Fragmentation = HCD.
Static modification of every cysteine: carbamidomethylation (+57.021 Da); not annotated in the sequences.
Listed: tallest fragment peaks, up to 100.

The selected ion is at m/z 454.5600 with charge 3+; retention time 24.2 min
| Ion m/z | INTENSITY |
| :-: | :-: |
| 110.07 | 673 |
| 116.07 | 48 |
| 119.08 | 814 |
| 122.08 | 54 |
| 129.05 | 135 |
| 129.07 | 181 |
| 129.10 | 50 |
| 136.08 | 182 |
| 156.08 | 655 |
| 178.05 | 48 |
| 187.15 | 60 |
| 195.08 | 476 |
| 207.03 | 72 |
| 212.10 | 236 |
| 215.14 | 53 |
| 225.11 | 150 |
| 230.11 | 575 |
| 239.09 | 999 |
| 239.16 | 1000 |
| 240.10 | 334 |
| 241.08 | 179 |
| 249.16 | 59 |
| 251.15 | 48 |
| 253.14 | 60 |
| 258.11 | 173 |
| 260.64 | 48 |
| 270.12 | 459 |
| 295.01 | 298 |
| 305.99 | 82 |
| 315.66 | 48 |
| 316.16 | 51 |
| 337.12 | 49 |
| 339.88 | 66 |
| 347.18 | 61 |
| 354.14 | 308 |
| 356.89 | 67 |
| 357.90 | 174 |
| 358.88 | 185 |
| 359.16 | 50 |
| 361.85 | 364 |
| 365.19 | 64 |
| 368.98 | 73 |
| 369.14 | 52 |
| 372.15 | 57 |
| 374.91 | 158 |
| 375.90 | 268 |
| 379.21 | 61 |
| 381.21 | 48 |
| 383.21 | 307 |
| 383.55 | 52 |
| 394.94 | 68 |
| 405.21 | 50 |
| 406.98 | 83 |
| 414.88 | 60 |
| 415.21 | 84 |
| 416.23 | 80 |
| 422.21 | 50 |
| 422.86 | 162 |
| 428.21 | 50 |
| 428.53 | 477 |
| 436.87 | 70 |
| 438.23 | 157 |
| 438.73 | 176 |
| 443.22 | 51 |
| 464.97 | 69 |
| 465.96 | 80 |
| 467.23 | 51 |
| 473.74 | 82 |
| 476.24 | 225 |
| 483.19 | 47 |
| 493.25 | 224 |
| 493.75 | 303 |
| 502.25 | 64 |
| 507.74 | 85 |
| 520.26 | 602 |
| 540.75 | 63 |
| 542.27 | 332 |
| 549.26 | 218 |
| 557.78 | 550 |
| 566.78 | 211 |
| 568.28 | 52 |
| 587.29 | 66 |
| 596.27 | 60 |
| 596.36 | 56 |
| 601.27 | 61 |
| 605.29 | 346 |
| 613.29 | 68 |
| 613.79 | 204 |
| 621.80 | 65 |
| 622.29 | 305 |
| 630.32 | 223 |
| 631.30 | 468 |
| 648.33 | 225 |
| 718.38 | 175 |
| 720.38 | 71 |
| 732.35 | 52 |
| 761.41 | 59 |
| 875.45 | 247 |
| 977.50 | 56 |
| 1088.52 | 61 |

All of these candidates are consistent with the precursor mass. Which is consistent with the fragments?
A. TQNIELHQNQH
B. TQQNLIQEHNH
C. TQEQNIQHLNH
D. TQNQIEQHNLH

Chosen: C (TQEQNIQHLNH). The b and y ions that match come to 3 for A, 4 for B, 14 for C and 7 for D.

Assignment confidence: very high
Explained peaks: 110.07 is immonium H, 156.08 is y1, 212.10 is b2-H2O, 230.11 is b2, 260.64 is y4(2+), 270.12 is y2, 316.16 is y5-NH3(2+), 354.14 is EQN-H2O internal, 359.16 is b3, 365.19 is y3-H2O, 372.15 is EQN internal, 381.21 is y6(2+), 383.21 is y3, 438.23 is y7(2+), 438.73 is y7(2+) 13C, 493.25 is NIQH internal, 493.75 is y8-NH3(2+), 502.25 is y4-H2O, 520.26 is y4, 557.78 is y9-H2O(2+), 566.78 is y9(2+), 601.27 is b5, 621.80 is y10-H2O(2+), 622.29 is y10-NH3(2+), 631.30 is y5-NH3, 648.33 is y5, 761.41 is y6, 875.45 is y7